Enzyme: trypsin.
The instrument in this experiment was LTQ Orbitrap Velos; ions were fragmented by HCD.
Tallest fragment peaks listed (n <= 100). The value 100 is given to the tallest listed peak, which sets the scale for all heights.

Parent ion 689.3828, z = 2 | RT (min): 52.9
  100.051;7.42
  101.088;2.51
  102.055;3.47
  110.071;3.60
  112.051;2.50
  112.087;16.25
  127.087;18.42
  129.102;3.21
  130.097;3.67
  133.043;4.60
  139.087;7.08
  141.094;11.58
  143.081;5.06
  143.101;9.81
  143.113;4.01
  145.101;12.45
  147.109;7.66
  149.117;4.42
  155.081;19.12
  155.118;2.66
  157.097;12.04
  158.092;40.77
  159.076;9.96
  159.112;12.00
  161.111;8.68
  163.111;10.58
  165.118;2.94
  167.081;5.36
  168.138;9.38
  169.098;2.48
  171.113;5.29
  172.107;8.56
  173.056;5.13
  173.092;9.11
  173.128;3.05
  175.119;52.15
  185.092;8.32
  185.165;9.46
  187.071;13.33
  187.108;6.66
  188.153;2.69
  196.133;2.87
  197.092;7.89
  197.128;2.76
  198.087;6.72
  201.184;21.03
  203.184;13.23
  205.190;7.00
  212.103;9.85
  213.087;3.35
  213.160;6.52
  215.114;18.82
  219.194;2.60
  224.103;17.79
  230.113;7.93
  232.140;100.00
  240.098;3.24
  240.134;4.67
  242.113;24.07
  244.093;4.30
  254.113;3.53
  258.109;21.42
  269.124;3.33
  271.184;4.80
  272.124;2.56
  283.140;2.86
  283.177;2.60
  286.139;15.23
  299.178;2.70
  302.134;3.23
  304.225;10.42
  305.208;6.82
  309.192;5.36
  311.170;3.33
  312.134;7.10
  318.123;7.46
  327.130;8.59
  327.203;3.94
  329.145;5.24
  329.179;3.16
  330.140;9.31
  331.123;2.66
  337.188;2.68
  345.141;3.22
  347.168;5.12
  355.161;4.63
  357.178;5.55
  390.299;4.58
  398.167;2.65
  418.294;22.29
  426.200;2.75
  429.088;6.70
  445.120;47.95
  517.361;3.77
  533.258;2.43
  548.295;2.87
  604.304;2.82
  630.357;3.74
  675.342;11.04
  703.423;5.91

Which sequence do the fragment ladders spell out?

A neutral mass of 1376.751 Da follows from the precursor at m/z 689.3828 with charge 2+.

y ladder from the C-terminus, baseline water + proton = 19.018:
y1 175.119: +156.101 = R
y2 232.140: +57.021 = G
y3 347.168: +115.028 = D
y(n) 533.258: +186.090 = a gap that could be W, or S + V
y(n) 604.304: +71.046 = A
y(n) 675.342: +71.038 = A
From the last y ion up to MH+: 702.42 = an unassigned stretch

b ions read from the N-terminal end; the starting point is a proton (1.007):
b1 418.294: +417.287 = L/I with the terminal +304.21
b2 517.361: +99.067 = V
b(n) 703.423: +186.062 = a gap that could be W, or A + D, or E + G

These singly charged ions give only part of the sequence: [+304.2054]-LV<gap 186.062>AA<gap 186.090>DGR. Leu and Ile weigh the same, so both are written L.

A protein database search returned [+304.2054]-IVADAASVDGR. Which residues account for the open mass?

- AD: calculated 186.064, observed 186.062
- SV: calculated 186.100, observed 186.090
Peptide mass: 1376.757 Da (calculated).

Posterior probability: 0.99
Explained peaks:
- 175.119: y1 +R
- 232.140: y2 +G
- 347.168: y3 +D
- 533.258: y5 +SV
- 604.304: y6 +A
- 675.342: y7 +A
- 418.294: b1 +[+304.2054]-I
- 517.361: b2 +V
- 703.423: b4 +AD
- 158.092: y1-17
- 215.114: y2-17
- 330.140: y3-17
- 390.299: a1
- 212.103: int AAS-18
- 230.113: int AAS
- 258.109: int ADA
- 272.124: int VDG
- 286.139: int VAD
- 302.134: int SVD
- 329.145: int ADAA
- 329.179: int AASV
- 345.141: int DAAS
- 357.178: int VADA
- 112.087: immonium R-17
- 305.208: tag ion